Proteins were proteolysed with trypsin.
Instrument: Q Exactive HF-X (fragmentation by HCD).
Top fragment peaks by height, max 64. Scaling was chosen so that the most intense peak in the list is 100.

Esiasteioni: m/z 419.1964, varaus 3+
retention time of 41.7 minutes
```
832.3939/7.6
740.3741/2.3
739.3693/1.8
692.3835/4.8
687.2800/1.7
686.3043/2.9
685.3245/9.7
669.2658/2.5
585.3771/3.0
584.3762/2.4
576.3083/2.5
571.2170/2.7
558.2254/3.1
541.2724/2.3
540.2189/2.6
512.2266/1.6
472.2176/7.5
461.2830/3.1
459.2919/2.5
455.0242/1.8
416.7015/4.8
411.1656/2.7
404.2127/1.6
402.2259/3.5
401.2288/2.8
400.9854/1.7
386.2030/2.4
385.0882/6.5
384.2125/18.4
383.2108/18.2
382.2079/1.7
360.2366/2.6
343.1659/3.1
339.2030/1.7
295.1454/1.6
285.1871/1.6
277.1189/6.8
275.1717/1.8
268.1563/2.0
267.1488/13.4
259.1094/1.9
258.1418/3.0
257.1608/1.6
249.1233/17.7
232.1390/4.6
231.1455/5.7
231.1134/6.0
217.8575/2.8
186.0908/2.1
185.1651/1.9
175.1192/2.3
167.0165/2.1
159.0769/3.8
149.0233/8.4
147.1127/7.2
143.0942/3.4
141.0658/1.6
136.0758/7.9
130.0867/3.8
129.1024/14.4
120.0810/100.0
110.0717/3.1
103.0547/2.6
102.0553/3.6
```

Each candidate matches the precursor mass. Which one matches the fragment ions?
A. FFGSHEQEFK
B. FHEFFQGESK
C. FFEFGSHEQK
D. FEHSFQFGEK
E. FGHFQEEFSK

The answer is C. For the b and y ions, the match counts are 2 for A, 1 for B, 9 for C, 2 for D and 1 for E.

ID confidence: 99%
Assigned peaks:
immonium E: 102.0553
immonium H: 110.0717
immonium F: 120.0810
y1-H2O: 129.1024
y1-NH3: 130.0867
y1: 147.1127
int FE-CO: 249.1233
y2-H2O: 257.1608
y2-NH3: 258.1418
int FE-H2O: 259.1094
a2: 267.1488
y2: 275.1717
int FE: 277.1189
b2: 295.1454
y6^2: 343.1659
y3-H2O: 386.2030
y3: 404.2127
y7^2: 416.7015
y8-H2O^2: 472.2176
y4: 541.2724
y6: 685.3245
y7: 832.3939
Apparently also in the isolation window: TGENFRLIYDTKGR [z=4] - b2 159.0769, y1 175.1192, y2 232.1390, y3 360.2366, y4 461.2830, y5 576.3083, y6 739.3693